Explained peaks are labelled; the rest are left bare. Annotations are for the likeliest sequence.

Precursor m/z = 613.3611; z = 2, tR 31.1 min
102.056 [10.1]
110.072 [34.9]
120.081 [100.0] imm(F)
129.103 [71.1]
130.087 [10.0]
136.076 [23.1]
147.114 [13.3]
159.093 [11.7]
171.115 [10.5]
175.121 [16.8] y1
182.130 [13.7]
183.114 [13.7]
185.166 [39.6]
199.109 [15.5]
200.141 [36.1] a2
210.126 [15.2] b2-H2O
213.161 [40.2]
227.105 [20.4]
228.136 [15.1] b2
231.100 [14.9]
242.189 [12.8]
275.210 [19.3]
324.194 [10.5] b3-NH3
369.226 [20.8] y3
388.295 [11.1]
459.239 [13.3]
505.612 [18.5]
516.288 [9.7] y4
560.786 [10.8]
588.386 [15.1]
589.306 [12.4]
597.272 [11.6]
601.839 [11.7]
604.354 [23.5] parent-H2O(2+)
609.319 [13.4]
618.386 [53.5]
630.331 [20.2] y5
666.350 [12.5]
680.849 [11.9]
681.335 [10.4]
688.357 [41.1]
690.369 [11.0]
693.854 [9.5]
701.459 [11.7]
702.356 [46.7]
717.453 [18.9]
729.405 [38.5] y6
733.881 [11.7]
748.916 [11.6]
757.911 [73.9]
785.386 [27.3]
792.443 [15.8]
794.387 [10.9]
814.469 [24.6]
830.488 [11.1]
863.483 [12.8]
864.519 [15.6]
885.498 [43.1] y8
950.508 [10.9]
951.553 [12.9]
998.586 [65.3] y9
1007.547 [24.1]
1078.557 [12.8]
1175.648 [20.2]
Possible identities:
  QVLGVVNFPPR	firm
Theoretical neutral mass: 1224.6979 Da
Precursor error: +8.0 ppm
Backbone bonds with an ion: 7 of 10
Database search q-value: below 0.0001
Protein: Export-related chaperone protein CsaA (DEACI_0857, A0A8S0Y214)
Neutral mass: 1224.708 Da
Stretches of unproven order: Q1-V2, G4-V5
Further peaks fit a co-eluting peptide: TPKLDELEHGPWPSFVTEIKK, charge 4, m/z 613.58; its peaks: y1 147.114, b2 199.109, y2 275.210, y3 388.295, y5 618.386, y6 717.453, y7 864.519, y8 951.553

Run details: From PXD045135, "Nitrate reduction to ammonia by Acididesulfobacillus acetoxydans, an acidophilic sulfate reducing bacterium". Derived from Acididesulfobacillus acetoxydans. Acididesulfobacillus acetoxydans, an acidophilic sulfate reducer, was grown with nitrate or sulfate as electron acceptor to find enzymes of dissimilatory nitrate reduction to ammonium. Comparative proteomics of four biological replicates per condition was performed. Experimental condition: strain: DSM 29876; material: cells; medium: anoxic basal medium with glycerol and yeast extract; time: mid-exponential phase; treatment: nitrate as electron acceptor (20 mM nitrate). Enzymatic digestion was performed using trypsin. For these measurements the instrument was Orbitrap Exploris 480 and fragmentation was done by HCD.